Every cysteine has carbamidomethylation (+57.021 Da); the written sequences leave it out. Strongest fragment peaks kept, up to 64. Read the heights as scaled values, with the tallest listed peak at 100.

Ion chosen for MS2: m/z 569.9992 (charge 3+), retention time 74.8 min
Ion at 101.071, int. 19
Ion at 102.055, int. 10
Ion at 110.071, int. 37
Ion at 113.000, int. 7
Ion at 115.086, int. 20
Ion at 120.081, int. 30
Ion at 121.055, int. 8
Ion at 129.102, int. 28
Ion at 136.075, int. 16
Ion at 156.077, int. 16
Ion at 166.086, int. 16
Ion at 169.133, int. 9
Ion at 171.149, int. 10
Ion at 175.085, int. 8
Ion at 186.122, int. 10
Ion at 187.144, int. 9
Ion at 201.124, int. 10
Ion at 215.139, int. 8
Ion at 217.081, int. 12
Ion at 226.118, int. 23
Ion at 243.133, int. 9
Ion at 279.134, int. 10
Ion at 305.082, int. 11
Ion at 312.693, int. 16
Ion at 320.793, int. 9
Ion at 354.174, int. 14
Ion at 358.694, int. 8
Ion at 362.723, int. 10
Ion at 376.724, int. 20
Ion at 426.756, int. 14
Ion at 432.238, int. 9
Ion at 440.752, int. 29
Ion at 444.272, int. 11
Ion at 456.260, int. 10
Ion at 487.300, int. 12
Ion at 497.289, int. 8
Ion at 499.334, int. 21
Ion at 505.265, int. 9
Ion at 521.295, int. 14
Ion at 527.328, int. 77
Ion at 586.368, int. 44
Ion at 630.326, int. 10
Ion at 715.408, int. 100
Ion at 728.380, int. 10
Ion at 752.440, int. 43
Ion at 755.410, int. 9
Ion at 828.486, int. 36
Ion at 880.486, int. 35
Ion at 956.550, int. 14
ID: TIRGVPQQIEVARQL
Confidence in the match: 99%
Competing matches: n/a
Elemental formula: C74H130N24O22
Theoretical neutral mass: 1706.9792 Da
Explained intensity: 61%
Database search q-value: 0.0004
Protein match: Far upstream element-binding protein 3 (FUBP3, Q96I24)
Location: 406-420
Measured neutral mass: 1706.976 Da
Marked peaks: y4 = 487.300, y5 +V = 586.368, y6 +E = 715.408, y7 +I = 828.486, y8 +Q = 956.550, b2 +TI = 215.139, b3²⁺ +R = 186.122, b5 +GV = 527.328, b6²⁺ +P = 312.693, b7 +Q = 752.440, b7²⁺ = 376.724, b8 +Q = 880.486, b8²⁺ = 440.752, b9²⁺ +I = 497.289, y2-NH3 = 243.133, b8-NH3²⁺ = 432.238, a2 = 187.144, a5 = 499.334, PQ internal = 226.118, PQQ internal = 354.174, imm. Q = 101.071, imm. E = 102.055

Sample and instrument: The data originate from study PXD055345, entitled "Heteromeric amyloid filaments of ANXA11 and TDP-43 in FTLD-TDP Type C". Sample species: Homo sapiens. Sample conditions: material: prefrontal cortex, sarkosyl-insoluble filament extract; clinical group: FTLD-TDP type C; extract: sarkosyl-insoluble, chymotrypsin digest; fraction: 5. Digestion protease: chymotrypsin. Data were collected with HCD fragmentation on Q Exactive Plus.